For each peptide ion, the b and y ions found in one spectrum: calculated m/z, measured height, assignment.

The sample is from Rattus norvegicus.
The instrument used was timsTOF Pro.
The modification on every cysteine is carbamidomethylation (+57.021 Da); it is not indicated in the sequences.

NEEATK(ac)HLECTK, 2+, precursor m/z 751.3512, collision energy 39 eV
244.093	39	b2
248.160	50	y2
373.135	55	b3
408.191	54	y3
444.173	93	b4
537.234	49	y4
545.220	49	b5
650.318	86	y5
715.326	62	b6
787.377	100	y6
852.385	70	b7
957.482	39	y7
965.469	19	b8
1058.530	85	y8
1094.511	60	b9
1129.567	39	y9
1254.542	40	b10
1258.610	17	y10
1355.590	9	b11

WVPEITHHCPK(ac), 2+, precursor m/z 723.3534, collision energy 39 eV
286.155	44	b2
286.176	81	y2
446.207	39	y3
512.250	39	b4
583.266	49	y4
625.334	31	b5
720.325	44	y5
726.382	16	b6
821.372	26	y6
863.441	10	b7
934.456	13	y7
1063.499	23	y8
1160.531	34	b9
1160.552	100	y9
1259.620	26	y10

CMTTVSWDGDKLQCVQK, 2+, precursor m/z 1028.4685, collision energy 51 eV
275.171	86	y2
292.078	100	b2
393.126	24	b3
534.270	39	y4
593.242	35	b5
662.329	19	y5
680.274	32	b6
775.413	22	y6
903.508	46	y7
981.380	46	b8
1018.535	43	y8
1038.402	8	b9
1075.556	14	y9
1190.583	30	y10
1376.663	17	y11
1663.811	33	y14

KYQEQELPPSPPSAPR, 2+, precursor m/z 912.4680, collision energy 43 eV
624.346	92	y6
677.325	36	b5
806.368	91	b6
808.431	75	y8
905.484	100	y9
919.452	36	b7

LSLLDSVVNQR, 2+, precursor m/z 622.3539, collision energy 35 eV
201.123	95	b2
314.207	55	b3
427.292	66	b4
702.389	41	y6
817.416	100	y7
930.500	70	y8
1043.584	38	y9

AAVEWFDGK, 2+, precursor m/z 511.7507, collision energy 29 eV
204.134	18	y2
242.150	23	b3
319.161	19	y3
371.193	14	b4
466.230	15	y4
557.272	14	b5
652.309	59	y5
781.352	61	y6
880.420	100	y7
951.457	17	y8

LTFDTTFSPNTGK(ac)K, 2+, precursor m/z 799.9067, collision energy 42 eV
215.139	66	b2
317.218	77	y2
374.240	35	y3
475.287	45	y4
477.234	46	b4
578.282	18	b5
589.330	83	y5
679.330	47	b6
686.383	100	y6
773.415	91	y7
826.398	52	b7
913.430	31	b8
920.484	58	y8
1021.531	41	y9
1122.579	42	y10
1124.526	46	b10
1225.573	38	b11
1237.606	30	y11
1384.674	56	y12
1485.722	56	y13

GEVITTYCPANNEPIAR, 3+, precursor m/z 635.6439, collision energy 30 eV
286.140	61	b3
399.224	20	b4
456.293	59	y4
491.259	100	y9²⁺
500.271	40	b5
571.275	80	y10²⁺
585.336	21	y5
601.319	40	b6
652.806	70	y11²⁺
699.378	52	y6
753.854	67	y13²⁺
810.396	57	y14²⁺
813.421	92	y7
924.413	50	b8
981.511	82	y9

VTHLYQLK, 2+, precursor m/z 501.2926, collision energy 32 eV
260.197	71	y2
338.182	67	b3
388.255	54	y3
451.266	10	b4
551.319	61	y4
614.330	68	b5
664.403	64	y5
742.388	31	b6
801.462	100	y6
902.509	37	y7

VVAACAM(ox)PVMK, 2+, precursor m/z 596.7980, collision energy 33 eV
474.274	18	y4
621.310	51	y5
692.347	62	y6
719.321	38	b7
852.378	100	y7
923.415	58	y8
994.452	59	y9

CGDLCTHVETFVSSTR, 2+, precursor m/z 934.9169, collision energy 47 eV
333.086	100	b3
549.299	94	y5
696.367	11	y6
707.249	86	b6
797.415	32	y7
844.308	91	b7
926.458	52	y8
1025.526	40	y9
1072.419	42	b9
1173.466	51	b10
1320.535	60	b11